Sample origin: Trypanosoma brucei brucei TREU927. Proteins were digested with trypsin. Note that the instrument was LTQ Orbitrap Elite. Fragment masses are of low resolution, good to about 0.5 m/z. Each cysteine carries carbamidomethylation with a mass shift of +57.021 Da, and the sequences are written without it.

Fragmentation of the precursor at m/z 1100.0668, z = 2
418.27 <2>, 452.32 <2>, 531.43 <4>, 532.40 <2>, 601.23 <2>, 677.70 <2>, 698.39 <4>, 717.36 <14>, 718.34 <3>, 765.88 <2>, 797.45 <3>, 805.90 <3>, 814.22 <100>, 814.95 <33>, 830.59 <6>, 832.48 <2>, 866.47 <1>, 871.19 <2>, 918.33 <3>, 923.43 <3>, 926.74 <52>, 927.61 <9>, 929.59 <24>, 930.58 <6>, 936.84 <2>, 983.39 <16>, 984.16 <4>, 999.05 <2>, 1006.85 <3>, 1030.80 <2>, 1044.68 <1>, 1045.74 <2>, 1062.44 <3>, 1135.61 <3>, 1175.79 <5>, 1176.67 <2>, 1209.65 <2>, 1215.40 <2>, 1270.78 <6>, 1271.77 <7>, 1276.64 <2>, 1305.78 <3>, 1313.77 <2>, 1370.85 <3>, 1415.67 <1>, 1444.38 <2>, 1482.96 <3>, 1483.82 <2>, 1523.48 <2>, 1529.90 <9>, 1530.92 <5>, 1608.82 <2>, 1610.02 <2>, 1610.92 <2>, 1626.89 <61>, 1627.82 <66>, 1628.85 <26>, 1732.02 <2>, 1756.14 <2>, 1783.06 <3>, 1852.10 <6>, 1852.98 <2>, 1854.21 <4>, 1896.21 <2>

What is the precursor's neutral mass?
Neutral mass: 2198.119 Da; formula: (m/z − 1.00728) × 2.

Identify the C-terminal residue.
R (arginine).

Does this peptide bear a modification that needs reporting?
No modifications to list.

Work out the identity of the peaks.
418.27	y3
531.43	y4
717.36	y5
830.59	y6
929.59	y7
1044.68	y8
1175.79	y9
1529.90	y12
1626.89	y13
814.22	y13²⁺
1852.10	y15
926.74	y15²⁺
983.39	y16²⁺
1270.78	b11
1482.96	b13
1608.82	y13-H2O
532.40	y4 isotope
718.34	y5 isotope
930.58	y7 isotope
1176.67	y9 isotope
1483.82	b13 isotope
1530.92	y12 isotope
1610.02	y13-H2O isotope
1627.82	y13 isotope
1852.98	y15 isotope

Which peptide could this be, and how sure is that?
SFLPKPPQEMDVIWLNER
Conf.: very high, 99%
Alternatives: none

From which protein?
39S ribosomal protein L28, mitochondrial (Tb06.4F7.280, Q586A2), residues 64 to 81.

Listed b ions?
b11 and b13.

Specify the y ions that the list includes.
y3, y4, y5, y6, y7, y8, y9, y12, y13, y15 and y16.

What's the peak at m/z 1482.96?
The ion b13 gives the peak at m/z 1482.96; it corresponds to the first 13 residues (SFLPKPPQEMDVI), charge 1+.